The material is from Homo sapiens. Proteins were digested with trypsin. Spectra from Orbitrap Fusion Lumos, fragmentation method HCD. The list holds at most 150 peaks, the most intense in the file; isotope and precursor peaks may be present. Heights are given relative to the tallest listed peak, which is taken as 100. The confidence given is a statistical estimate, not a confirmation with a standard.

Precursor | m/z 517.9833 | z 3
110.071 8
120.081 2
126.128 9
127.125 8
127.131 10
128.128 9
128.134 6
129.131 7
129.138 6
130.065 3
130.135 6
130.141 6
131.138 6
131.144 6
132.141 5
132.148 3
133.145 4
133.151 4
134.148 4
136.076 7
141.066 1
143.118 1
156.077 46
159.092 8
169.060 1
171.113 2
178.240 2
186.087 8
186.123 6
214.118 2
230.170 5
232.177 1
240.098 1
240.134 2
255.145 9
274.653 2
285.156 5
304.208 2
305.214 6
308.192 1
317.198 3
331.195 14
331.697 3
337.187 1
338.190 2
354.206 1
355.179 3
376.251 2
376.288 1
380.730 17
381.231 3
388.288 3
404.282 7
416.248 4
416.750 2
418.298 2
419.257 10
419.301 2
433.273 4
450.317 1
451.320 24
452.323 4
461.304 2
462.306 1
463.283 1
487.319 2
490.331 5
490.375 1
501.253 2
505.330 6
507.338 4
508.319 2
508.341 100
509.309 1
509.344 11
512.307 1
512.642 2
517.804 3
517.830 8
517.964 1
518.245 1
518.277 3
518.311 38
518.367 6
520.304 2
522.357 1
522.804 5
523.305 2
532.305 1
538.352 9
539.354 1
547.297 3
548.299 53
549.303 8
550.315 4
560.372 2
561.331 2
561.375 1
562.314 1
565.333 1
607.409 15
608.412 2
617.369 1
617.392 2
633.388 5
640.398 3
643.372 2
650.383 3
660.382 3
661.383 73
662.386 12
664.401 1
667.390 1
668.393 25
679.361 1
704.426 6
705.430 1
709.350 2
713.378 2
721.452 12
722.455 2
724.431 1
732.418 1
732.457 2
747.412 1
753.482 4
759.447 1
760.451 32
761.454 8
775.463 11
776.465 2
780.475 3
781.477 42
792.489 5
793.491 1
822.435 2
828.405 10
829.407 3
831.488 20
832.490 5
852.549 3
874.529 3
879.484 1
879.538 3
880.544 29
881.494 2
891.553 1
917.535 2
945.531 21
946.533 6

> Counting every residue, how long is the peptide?
Residues: 9.

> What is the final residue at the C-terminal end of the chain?
Lysine, K.

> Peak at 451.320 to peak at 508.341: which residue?
gap=57.021; residue=glycine (G); residue mass=57.021

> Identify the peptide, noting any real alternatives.
(tmtpro)-NEIVANVGK(tmtpro)
Estimated confidence: 99%

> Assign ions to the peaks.
508.341 [y2+]; 661.383 [b3+]; 548.299 [b2+]; 760.451 [b4+]; 451.320 [y1+]; 945.531 [b6+]; 831.488 [b5+]; 607.409 [y3+]; 662.386 [b3+ 13C]; 721.452 [y4+]; 509.344 [y2+ 13C]; 775.463 [y5-NH3+]; 419.257 [b1+]; 127.131 [reporter ion]; 126.128 [reporter ion]; 128.128 [reporter ion]; 761.454 [b4+ 13C]; 549.303 [b2+ 13C]; 127.125 [reporter ion]; 186.087 [internal-AN]; 129.131 [reporter ion]; 129.138 [reporter ion]; 128.134 [reporter ion]; 130.135 [reporter ion]; 131.138 [reporter ion]; 131.144 [reporter ion]; 946.533 [b6+ 13C]; 186.123 [internal-NV-CO]; 305.214 [tag ion]; 130.141 [reporter ion]; 704.426 [y4-NH3+]; 490.331 [y2-H2O+]; 132.141 [reporter ion]; 792.489 [y5+]; 633.388 [a3+]; 832.490 [b5+ 13C]; 285.156 [internal-VAN]; 133.145 [reporter ion]; 452.323 [y1+ 13C]; 133.151 [reporter ion]; 134.148 [reporter ion]; 874.529 [y6-NH3+]; 132.148 [reporter ion]; 776.465 [parent++]; 520.304 [a2+]; 732.457 [a4+]; 608.412 [y3+ 13C]; 512.642 [parent-NH3+++ 13C]; 917.535 [a6+]; 722.455 [y4+ 13C]; 171.113 [internal-VA]; 304.208 [y3++]; 214.118 [internal-NV]; 643.372 [b3-H2O+]; 793.491 [y5+ 13C]; 512.307 [parent-NH3+++]; 143.118 [internal-VA-CO]; 705.430 [y4-NH3+ 13C]; 891.553 [y6+]

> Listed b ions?
b1, b2, b3, b4, b5 and b6.

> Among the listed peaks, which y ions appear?
y1, y2, y3, y4, y5 and y6.